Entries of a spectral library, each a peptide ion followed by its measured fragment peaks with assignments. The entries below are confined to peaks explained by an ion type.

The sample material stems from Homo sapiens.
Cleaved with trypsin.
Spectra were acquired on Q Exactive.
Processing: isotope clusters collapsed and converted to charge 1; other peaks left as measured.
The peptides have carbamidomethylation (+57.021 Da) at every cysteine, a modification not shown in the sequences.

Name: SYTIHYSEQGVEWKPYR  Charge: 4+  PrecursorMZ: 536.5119
[
159.091,16 imm(W)
175.119,18 y1
223.107,100 a2
251.103,9 b2
334.186,2 TIH-H2O internal
338.183,3 y2
352.197,11 TIH internal
435.235,48 y3
563.329,14 y4
749.412,17 y5
878.452,19 y6
1034.539,4 y8
]
Conf.: 99%